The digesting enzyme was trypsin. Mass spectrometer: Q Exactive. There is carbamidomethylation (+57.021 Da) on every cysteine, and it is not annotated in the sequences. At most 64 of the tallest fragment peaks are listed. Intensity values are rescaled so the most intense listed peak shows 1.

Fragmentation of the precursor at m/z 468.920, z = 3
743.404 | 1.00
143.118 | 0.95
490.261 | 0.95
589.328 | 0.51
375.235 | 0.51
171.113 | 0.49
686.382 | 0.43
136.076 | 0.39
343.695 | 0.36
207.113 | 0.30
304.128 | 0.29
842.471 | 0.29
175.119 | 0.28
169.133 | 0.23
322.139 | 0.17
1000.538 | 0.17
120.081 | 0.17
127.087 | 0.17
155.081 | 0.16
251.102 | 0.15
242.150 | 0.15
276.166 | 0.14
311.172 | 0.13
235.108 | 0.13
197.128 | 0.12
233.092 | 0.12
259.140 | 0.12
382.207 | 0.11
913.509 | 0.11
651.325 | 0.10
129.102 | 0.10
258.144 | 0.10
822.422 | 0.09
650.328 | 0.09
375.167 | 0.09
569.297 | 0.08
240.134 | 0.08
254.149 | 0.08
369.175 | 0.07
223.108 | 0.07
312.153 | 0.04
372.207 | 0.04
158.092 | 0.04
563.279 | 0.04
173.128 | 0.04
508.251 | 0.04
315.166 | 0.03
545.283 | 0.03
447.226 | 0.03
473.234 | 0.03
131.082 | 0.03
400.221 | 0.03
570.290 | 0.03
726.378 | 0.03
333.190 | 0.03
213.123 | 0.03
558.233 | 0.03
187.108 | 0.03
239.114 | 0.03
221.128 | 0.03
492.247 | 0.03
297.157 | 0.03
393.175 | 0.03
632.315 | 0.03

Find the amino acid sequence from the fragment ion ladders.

The neutral mass of the precursor (m/z 468.920, 3+) is 1403.738 Da.

y ions: C-terminus first, starting mass water plus a proton (19.018):
y1 175.119: +156.101 = R
y2 276.166: +101.047 = T
y3 375.235: +99.069 = V
y4 490.261: +115.026 = D
y5 589.328: +99.067 = V
y6 686.382: +97.054 = P
y7 743.404: +57.022 = G
y8 842.471: +99.067 = V
y9 913.509: +71.038 = A
y10 1000.538: +87.029 = S
Taking the last y ion from MH+ leaves 404.21 = an unassigned stretch

b ladder as read from the N-terminus, with a proton (1.007) as the base:
b2 171.113: +170.106 = a gap that fits A + V, or G + L/I (order open)
b3 242.150: +71.037 = A
b5 492.247: +250.097 = a gap that fits S + Y (order open)
b6 563.279: +71.032 = A

Across the two ladders, b 242.150 to the complement of y 1000.538: 163.06 = Y

Result: {170.106}AYSAVGPVDVTR, incomplete where a mass is shown.

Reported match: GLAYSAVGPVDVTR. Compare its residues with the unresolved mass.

Gap 170.106 -> GL (170.106)
Total: 1403.741 Da calculated, 1403.738 Da from the precursor.

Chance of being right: 99%
What each peak is: int(GP-CO) at 127.087; Imm-Y at 136.076; a(2) at 143.118; int(GP) at 155.081; y(1)-NH3 at 158.092; int(PV-CO) at 169.133; b(2) at 171.113; y(1) at 175.119; int(PV) at 197.128; int(AY-CO) at 207.113; int(YS-CO) at 223.108; int(YS-H2O) at 233.092; int(AY) at 235.108; int(SAV-H2O) at 240.134; b(3) at 242.150; int(YS) at 251.102; int(VGP) at 254.149; int(SAV) at 258.144; y(2)-NH3 at 259.140; y(2) at 276.166; int(AYS-H2O) at 304.128; int(PVD) at 312.153; int(SAVG) at 315.166; int(AYS) at 322.139; y(6)^2+ at 343.695; int(GPVD) at 369.175; y(7)^2+ at 372.207; y(3) at 375.235; int(AYSA) at 393.175; y(4)-NH3 at 473.234; y(4) at 490.261; b(5) at 492.247; b(6) at 563.279; y(5) at 589.328; y(6) at 686.382; y(7)-NH3 at 726.378; y(7) at 743.404; y(8) at 842.471; y(9) at 913.509; y(10) at 1000.538